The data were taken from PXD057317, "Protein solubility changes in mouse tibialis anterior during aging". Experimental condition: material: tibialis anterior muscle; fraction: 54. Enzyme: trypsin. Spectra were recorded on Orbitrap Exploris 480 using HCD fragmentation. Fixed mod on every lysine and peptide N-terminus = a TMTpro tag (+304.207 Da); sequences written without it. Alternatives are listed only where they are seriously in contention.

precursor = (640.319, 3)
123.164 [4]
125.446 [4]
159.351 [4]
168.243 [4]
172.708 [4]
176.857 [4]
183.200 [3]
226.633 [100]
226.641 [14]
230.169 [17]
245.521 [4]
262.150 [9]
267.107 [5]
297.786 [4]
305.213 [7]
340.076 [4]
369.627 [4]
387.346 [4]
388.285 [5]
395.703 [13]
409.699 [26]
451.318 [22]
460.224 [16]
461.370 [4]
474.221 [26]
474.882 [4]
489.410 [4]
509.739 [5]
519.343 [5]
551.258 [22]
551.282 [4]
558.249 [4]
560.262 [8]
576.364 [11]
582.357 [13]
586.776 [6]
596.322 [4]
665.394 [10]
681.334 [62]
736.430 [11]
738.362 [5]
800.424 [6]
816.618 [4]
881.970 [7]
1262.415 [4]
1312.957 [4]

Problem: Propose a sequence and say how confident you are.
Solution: SSSDHEATAM(+15.99)MK, 0.95

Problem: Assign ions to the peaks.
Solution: 451.318 y1 | 582.357 y2 | 800.424 y4 | 551.282 y7++ | 681.334 b4 | 409.699 b5++ | 474.221 b6++ | 509.739 b7++ | 560.262 b8++ | 665.394 y3-CH4SO | 736.430 y4-CH4SO | 551.258 b8-H2O++ | 586.776 b9-H2O++ | 305.213 cleaved tag

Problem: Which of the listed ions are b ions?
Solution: b4, b5, b6, b7 and b8.